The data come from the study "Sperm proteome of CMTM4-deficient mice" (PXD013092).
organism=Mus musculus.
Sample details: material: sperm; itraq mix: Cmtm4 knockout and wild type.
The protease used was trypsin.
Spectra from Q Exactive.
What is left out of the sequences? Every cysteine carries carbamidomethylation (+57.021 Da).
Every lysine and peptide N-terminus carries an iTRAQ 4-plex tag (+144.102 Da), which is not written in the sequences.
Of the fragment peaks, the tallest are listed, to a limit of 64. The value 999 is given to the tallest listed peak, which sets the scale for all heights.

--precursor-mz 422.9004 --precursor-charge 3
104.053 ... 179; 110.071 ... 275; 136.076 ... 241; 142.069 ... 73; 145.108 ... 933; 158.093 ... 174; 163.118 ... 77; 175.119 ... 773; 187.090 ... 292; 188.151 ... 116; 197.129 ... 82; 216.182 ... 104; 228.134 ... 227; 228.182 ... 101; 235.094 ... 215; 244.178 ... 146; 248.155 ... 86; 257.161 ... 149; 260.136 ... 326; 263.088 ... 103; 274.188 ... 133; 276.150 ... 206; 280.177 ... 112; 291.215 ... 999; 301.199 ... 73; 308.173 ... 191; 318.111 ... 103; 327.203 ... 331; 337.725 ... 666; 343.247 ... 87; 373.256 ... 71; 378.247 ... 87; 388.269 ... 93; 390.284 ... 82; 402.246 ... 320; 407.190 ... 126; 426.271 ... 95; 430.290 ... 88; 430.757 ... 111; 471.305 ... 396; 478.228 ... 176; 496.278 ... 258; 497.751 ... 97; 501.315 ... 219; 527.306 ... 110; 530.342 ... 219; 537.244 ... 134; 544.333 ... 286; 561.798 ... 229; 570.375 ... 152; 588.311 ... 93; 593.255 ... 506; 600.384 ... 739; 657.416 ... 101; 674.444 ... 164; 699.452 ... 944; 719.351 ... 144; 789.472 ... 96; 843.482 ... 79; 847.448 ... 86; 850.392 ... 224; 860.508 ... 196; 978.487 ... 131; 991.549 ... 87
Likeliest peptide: MMADINRK
Probability: 0.99
Chemical formula: C47[13C]6H95N15[15N]2O14S2
Calculated mass: 1265.6828 Da
Precursor error: -2.7 ppm
Cleavages seen: 5 of 7
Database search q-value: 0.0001
From protein: Flavin-containing monooxygenase (Gm4846, B2RWH8)
Observed mass: 1265.679 Da
Peptide ends: one end was not made by the enzyme
Residues the ladder does not order: I5-R7
Labelled peaks:
104.053 ... 179 <imm. M>; 110.071 ... 275 <unknown>; 136.076 ... 241 <unknown>; 142.069 ... 73 <unknown>; 145.108 ... 933 <whole tag>; 158.093 ... 174 <unknown>; 163.118 ... 77 <unknown>; 175.119 ... 773 <unknown>; 187.090 ... 292 <unknown>; 188.151 ... 116 <unknown>; 197.129 ... 82 <unknown>; 216.182 ... 104 <unknown>; 228.134 ... 227 <unknown>; 228.182 ... 101 <unknown>; 235.094 ... 215 <unknown>; 244.178 ... 146 <unknown>; 248.155 ... 86 <a1>; 257.161 ... 149 <unknown>; 260.136 ... 326 <unknown>; 263.088 ... 103 <unknown>; 274.188 ... 133 <y1-NH3>; 276.150 ... 206 <b1>; 280.177 ... 112 <unknown>; 291.215 ... 999 <y1>; 301.199 ... 73 <unknown>; 308.173 ... 191 <unknown>; 318.111 ... 103 <int(MAD)>; 327.203 ... 331 <unknown>; 337.725 ... 666 <y4(2+)>; 343.247 ... 87 <unknown>; 373.256 ... 71 <unknown>; 378.247 ... 87 <unknown>; 388.269 ... 93 <unknown>; 390.284 ... 82 <unknown>; 402.246 ... 320 <unknown>; 407.190 ... 126 <b2>; 426.271 ... 95 <unknown>; 430.290 ... 88 <y2-NH3>; 430.757 ... 111 <y6(2+)>; 471.305 ... 396 <unknown>; 478.228 ... 176 <b3>; 496.278 ... 258 <y7(2+)>; 497.751 ... 97 <unknown>; 501.315 ... 219 <unknown>; 527.306 ... 110 <unknown>; 530.342 ... 219 <unknown>; 537.244 ... 134 <unknown>; 544.333 ... 286 <y3-NH3>; 561.798 ... 229 <unknown>; 570.375 ... 152 <unknown>; 588.311 ... 93 <unknown>; 593.255 ... 506 <b4>; 600.384 ... 739 <unknown>; 657.416 ... 101 <y4-NH3>; 674.444 ... 164 <y4>; 699.452 ... 944 <unknown>; 719.351 ... 144 <unknown>; 789.472 ... 96 <y5>; 843.482 ... 79 <y6-NH3>; 847.448 ... 86 <unknown>; 850.392 ... 224 <unknown>; 860.508 ... 196 <y6>; 978.487 ... 131 <unknown>; 991.549 ... 87 <y7>